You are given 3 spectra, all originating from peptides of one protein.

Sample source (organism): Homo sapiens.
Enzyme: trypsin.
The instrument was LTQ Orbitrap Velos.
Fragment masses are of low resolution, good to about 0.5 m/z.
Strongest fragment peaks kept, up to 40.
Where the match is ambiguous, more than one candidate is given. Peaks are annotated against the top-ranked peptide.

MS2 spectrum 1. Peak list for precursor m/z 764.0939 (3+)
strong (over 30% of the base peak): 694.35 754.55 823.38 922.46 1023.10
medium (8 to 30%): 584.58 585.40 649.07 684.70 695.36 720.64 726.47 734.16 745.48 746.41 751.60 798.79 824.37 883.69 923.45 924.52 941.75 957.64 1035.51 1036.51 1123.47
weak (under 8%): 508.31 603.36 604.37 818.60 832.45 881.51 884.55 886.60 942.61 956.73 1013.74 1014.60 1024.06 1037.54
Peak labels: y4 508.31, y6 694.35, y7 823.38, y8 922.46, y9 1035.51, y10++ 584.58, y11++ 649.07, y16++ 957.64, y17++ 1023.10, b7 881.51, b9 1123.47, b11++ 684.70, b13++ 798.79, b16++ 956.73, y6 13C 695.36, y7 13C 824.37, y8 13C 923.45
Top candidate: IK(+4)MFNQDIEK(+4)LVEGEEVVR(+6)
Assignment confidence: 0.99

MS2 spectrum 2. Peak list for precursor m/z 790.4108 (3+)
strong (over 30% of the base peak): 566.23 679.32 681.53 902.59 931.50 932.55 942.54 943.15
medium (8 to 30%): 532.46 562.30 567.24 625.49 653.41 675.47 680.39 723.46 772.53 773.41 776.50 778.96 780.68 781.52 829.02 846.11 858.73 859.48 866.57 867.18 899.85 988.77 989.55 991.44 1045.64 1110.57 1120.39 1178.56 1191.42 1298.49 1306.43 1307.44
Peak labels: y5 653.41, y7 931.50, y8++ 532.46, y9 1178.56, y10++ 625.49, y14++ 846.11, y15++ 902.59, b5 566.23, b6 679.32, b9 991.44, b10 1120.39, b11 1191.42, b12 1306.43, b16++ 932.55, b14-H2O++ or b7 776.50, b18++ or y8-H2O 1045.64, b5 13C 567.24, b6 13C 680.39, b12 13C 1307.44
Top candidate: R(+6)C(cam)GADIPSQEADK(+4)MFFLIEK(+4)
Assignment confidence: 0.99

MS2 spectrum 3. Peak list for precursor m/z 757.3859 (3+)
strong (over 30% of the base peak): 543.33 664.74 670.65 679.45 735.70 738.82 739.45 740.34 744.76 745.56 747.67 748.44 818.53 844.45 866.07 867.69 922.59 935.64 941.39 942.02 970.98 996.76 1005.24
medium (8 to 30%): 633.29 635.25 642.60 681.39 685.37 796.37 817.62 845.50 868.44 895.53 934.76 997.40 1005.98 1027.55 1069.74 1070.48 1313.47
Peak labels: y6 681.39, y7 844.45, y9++ 543.33, y11++ 664.74, y12++ 744.76, y13++ 818.53, y15++ 941.39, y16++ 1005.98, b5 635.25, b8 1070.48, b10 1313.47, y7 13C 845.50
Top candidate: MEQM(ox)VFC(cam)QDQIYSVVLK(+4)K(+4)
Assignment confidence: 0.95

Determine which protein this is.
Interferon-induced GTP-binding protein Mx2 (MX2, P20592).

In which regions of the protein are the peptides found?
RCGADIPSQEADKMFFLIEK (406-425), IKMFNQDIEKLVEGEEVVR (426-444), MEQMVFCQDQIYSVVLKK (574-591).

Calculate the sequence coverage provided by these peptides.
The peptides include 57 of the 715 residues of the protein (8%).